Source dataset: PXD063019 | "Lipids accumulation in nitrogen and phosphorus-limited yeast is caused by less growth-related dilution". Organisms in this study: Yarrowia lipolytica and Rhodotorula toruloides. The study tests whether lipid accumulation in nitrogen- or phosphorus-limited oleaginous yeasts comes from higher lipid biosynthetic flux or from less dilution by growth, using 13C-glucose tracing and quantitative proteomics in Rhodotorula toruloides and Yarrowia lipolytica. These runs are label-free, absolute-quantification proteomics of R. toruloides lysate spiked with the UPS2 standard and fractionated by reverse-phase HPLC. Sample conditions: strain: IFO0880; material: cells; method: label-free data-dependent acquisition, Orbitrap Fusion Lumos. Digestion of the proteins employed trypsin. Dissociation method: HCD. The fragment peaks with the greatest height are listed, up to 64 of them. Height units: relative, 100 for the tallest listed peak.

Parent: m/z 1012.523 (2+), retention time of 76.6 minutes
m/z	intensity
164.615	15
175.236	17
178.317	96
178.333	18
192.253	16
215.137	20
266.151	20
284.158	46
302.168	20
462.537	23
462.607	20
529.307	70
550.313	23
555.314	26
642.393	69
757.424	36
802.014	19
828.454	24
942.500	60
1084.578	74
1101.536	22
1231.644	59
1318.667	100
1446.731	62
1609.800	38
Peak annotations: 215.137: b2 | 284.158: b3-H2O | 302.168: b3 | 529.307: y5 | 642.393: y6 | 757.424: y7 | 828.454: y8 | 942.500: y9 | 1084.578: y11 | 1231.644: y12 | 1318.667: y13 | 1446.731: y14 | 1609.800: y15
Suggested sequence: ITSLYQSFAANADLPASVR
Certainty: very strong, 99%
Modifications: none
Formula: C90H142N24O29
Intensity explained: 68%
Bonds covered: 12 of 18
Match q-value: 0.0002
Order not fixed by the main ion series: I1-T2, P15-R19